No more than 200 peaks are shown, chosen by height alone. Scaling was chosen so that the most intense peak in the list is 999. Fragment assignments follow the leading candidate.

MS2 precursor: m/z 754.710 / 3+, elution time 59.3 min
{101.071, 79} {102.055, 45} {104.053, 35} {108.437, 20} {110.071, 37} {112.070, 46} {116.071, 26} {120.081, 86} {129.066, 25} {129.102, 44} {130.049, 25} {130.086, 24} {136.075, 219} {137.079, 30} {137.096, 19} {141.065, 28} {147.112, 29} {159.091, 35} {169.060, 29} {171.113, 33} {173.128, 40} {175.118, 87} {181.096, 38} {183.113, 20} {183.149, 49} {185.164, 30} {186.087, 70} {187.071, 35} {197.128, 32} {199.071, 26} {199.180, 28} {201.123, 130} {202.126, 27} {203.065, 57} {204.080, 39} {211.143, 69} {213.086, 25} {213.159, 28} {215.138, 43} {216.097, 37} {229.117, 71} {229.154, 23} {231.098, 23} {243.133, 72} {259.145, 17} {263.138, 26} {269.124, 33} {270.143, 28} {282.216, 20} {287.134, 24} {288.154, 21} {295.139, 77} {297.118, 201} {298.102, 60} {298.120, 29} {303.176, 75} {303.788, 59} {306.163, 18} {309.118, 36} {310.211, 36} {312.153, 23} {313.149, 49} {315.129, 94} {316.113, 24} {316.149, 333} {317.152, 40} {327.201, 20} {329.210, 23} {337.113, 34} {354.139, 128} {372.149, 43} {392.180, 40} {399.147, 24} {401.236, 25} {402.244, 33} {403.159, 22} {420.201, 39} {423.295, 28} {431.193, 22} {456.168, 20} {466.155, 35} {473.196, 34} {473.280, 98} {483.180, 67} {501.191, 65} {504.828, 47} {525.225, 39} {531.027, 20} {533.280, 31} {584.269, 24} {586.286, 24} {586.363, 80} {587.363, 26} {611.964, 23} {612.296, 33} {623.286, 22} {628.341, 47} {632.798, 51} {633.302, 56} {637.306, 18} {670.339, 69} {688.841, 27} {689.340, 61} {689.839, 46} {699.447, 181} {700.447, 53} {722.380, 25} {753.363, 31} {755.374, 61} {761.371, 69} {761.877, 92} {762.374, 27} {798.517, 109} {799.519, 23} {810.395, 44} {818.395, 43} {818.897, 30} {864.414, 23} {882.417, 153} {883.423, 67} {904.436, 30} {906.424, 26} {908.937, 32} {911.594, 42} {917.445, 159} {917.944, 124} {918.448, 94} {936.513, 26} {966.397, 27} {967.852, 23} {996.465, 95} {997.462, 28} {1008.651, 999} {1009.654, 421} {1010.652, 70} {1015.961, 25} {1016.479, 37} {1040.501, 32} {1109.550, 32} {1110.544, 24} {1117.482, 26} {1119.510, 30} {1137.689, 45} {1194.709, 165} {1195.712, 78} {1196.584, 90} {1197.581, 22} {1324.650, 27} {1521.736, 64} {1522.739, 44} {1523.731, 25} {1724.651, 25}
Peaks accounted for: y1 at 175.118 | y2 at 306.163 | y4 at 420.201 | y5 at 533.280 | y6 at 670.339 | y8 at 882.417 | y9 at 996.465 | y10 at 1109.550 | y11 at 1196.584 | y14 at 1521.736 | y14++ at 761.371 | y15++ at 818.395 | y17++ at 917.445 | b2 at 203.065 | b3 at 316.149 | y8-H2O at 864.414 | y17-NH3++ at 908.937 | a3 at 288.154 | internal-PTN-H2O at 295.139 | internal-PTN at 313.149 | internal-PTNPD at 525.225 | M immonium at 104.053 | H immonium at 110.071 | b3 isotope at 317.152 | y14++ isotope at 761.877 | y14++ 2nd isotope at 762.374 | y15++ isotope at 818.897 | y8 isotope at 883.423 | y17++ isotope at 917.944 | y17++ 2nd isotope at 918.448 | y9 isotope at 997.462 | y10 isotope at 1110.544 | y11 isotope at 1197.581 | y14 isotope at 1522.739 | y14 2nd isotope at 1523.731
Suggested sequence: SDLIPTNPDLSLNPDHIGGMR, almost certain, 99%
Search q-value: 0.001
Neutral mass: 2261.108 Da
Order not fixed by the main ion series: S1-D2, P5-T6, P8-L10, P14-D15

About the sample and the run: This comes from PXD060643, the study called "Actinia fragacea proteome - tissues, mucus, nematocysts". Species: Actinia fragacea. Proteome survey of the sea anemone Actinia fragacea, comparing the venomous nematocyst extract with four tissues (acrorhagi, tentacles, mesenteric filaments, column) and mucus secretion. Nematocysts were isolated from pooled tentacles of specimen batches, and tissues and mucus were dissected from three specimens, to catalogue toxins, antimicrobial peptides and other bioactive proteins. Sample details: extract: SDT buffer protein extract, trypsin digest. The digestion used trypsin. Run on Q Exactive HF, fragmented with HCD.